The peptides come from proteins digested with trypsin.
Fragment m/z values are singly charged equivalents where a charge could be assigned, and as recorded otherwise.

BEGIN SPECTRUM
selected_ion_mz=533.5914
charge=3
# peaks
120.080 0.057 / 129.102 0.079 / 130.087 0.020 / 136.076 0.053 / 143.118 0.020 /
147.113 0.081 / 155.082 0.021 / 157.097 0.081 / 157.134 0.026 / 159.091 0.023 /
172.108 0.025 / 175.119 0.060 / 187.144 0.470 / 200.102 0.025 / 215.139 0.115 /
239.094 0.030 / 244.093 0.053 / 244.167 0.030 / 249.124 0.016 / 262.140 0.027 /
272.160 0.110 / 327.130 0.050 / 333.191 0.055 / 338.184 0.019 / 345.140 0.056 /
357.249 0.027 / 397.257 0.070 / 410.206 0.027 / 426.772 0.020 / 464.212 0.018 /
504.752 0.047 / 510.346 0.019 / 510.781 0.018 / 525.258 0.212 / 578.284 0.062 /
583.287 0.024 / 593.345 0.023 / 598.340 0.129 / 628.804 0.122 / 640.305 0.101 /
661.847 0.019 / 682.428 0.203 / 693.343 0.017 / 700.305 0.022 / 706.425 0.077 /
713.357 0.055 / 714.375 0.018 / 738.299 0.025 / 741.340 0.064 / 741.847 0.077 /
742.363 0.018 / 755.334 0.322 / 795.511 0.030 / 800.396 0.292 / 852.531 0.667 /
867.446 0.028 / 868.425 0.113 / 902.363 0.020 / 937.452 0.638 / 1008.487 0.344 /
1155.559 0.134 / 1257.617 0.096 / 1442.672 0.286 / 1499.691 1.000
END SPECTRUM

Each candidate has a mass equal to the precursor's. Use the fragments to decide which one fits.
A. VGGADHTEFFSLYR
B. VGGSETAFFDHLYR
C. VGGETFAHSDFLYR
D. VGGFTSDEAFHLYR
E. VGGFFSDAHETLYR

The peptide is VGGETFAHSDFLYR (C).

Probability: 0.99
Peak assignments:
- imm F, 120.080
- a2+, 129.102
- imm Y, 136.076
- b2+, 157.097
- y1+, 175.119
- int GGE, 244.093
- int TF, 249.124
- y2+, 338.184
- int GGET, 345.140
- y8++, 504.752
- y9++, 578.284
- y4+, 598.340
- y10++, 628.804
- y5+, 713.357
- y13-H2O++, 741.340
- y13-H2O++ isotope, 741.847
- y6+, 800.396
- y7+, 937.452
- y8+, 1008.487
- y9+, 1155.559
- y12+, 1442.672
- y13+, 1499.691